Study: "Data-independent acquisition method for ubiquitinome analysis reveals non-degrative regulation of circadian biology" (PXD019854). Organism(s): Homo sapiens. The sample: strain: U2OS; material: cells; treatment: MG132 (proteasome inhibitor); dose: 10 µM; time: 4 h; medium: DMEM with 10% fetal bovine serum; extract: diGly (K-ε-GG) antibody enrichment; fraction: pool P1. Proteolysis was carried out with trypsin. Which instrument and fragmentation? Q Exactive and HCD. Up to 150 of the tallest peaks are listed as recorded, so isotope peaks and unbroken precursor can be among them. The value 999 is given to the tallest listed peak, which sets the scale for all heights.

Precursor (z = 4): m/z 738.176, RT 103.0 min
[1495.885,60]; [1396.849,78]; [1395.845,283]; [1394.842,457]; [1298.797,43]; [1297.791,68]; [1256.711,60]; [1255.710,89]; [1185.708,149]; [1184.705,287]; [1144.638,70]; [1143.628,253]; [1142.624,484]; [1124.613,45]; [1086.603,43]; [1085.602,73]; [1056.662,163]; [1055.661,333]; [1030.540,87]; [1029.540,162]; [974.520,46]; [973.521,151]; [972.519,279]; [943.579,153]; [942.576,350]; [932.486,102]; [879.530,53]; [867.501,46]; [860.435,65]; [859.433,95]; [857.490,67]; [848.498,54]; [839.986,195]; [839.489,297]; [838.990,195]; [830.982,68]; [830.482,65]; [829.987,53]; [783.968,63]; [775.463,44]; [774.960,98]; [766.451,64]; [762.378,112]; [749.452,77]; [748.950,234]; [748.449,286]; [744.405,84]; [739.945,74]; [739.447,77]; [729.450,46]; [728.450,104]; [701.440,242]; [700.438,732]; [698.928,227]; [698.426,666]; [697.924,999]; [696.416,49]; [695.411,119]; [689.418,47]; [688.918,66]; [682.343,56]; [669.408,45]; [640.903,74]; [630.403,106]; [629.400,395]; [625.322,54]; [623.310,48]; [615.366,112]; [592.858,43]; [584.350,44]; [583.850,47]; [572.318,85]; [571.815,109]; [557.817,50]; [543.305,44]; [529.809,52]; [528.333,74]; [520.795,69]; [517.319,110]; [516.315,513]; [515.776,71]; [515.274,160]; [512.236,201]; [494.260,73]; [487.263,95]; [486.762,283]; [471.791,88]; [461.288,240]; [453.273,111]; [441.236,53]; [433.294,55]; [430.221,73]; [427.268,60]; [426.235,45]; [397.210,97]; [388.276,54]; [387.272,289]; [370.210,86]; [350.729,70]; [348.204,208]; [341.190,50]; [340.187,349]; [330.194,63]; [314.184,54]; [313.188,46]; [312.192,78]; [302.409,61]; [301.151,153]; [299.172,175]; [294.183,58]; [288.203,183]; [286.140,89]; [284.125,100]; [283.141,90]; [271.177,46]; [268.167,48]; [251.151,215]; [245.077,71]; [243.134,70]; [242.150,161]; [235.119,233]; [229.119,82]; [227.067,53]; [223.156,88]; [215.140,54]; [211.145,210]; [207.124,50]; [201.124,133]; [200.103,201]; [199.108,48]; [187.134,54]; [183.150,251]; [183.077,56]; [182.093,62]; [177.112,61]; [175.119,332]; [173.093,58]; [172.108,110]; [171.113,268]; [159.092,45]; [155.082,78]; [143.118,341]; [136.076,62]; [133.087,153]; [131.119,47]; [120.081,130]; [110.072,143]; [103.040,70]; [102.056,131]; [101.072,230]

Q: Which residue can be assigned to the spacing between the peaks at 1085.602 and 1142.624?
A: It works out to 57.022, which fits glycine (G) (residue mass 57.021).

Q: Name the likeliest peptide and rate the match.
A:
  LPHLPGLEDLGIQATPLELK(+114.04)AIEVLR (confidence 99%)

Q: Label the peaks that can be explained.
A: 101.07 -> Q immonium, 102.06 -> E immonium, 110.07 -> H immonium, 143.12 -> int. GL-CO, 155.08 -> int. PG, 171.11 -> int. GL, 172.11 -> int. QA-CO, 173.09 -> int. AT, 175.12 -> y1, 183.15 -> a2, 199.11 -> int. TP, 200.10 -> int. QA, 201.12 -> int. DL-CO, 207.12 -> int. PH-CO, 211.15 -> b2, 215.14 -> int. LE-CO, 223.16 -> int. HL-CO, 227.07 -> int. ED-H2O, 229.12 -> int. DL, 235.12 -> int. PH, 242.15 -> int. IQ, 243.13 -> int. LE, 245.08 -> int. ED, 251.15 -> int. HL, 268.17 -> int. LPG, 271.18 -> y2-NH3, 283.14 -> int. QAT-H2O, 286.14 -> int. DLG, 288.20 -> y2, 294.18 -> int. TPL-H2O, 299.17 -> int. GIQ, 301.15 -> int. QAT, 312.19 -> int. TPL, 313.19 -> int. IQA, 314.18 -> int. K(+114.04)A, 330.19 -> b3-H2O, 340.19 -> int. PLE, 341.19 -> int. PLE 13C, 348.20 -> b3, 370.21 -> int. GIQA, 387.27 -> y3, 388.28 -> y3 13C, 397.21 -> int. PGLE, 427.27 -> int. LK(+114.04)A, 433.29 -> a4, 441.24 -> int. TPLE, 453.27 -> int. PLEL, 461.29 -> b4, 471.79 -> y7 2+, 486.76 -> b9 2+, 487.26 -> b9 2+ 13C, 512.24 -> int. PGLED, 516.32 -> y4, 517.32 -> y4 13C, 528.33 -> y8 2+, 543.31 -> b10 2+, 571.82 -> b11 2+, 572.32 -> b11 2+ 13C, 583.85 -> y9-H2O 2+, 584.35 -> y9-H2O 2+ 13C, 592.86 -> y9 2+, 615.37 -> b6, 625.32 -> int. PGLEDL, 629.40 -> y5, 630.40 -> y5 13C, 688.92 -> y11-H2O 2+, 689.42 -> y11-H2O 2+ 13C, 695.41 -> int. PLELK(+114.04), 696.42 -> int. PLELK(+114.04) 13C, 697.92 -> y11 2+, 698.43 -> y11 2+ 13C, 698.93 -> y11 2+ 13C2, 700.44 -> y6, 701.44 -> y6 13C, 728.45 -> b7, 729.45 -> b7 13C, 748.45 -> y12 2+, 748.95 -> y12 2+ 13C, 749.45 -> y12 2+ 13C2, 766.45 -> int. PLELK(+114.04)A, 774.96 -> y13-H2O 2+, 775.46 -> y13-H2O 2+ 13C, 783.97 -> y13 2+, 838.99 -> y14-H2O 2+, 839.49 -> y14-H2O 2+ 13C, 839.99 -> y14-H2O 2+ 13C2, 857.49 -> b8, 942.58 -> y7, 943.58 -> y7 13C, 972.52 -> b9, 973.52 -> b9 13C, 974.52 -> b9 13C2, 1055.66 -> y8, 1056.66 -> y8 13C, 1085.60 -> b10, 1086.60 -> b10 13C, 1124.61 -> b11-H2O, 1142.62 -> b11, 1143.63 -> b11 13C, 1144.64 -> b11 13C2, 1184.71 -> y9, 1185.71 -> y9 13C, 1255.71 -> b12, 1256.71 -> b12 13C, 1297.79 -> y10, 1298.80 -> y10 13C, 1394.84 -> y11, 1395.85 -> y11 13C, 1396.85 -> y11 13C2, 1495.89 -> y12

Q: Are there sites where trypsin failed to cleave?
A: No missed cleavages.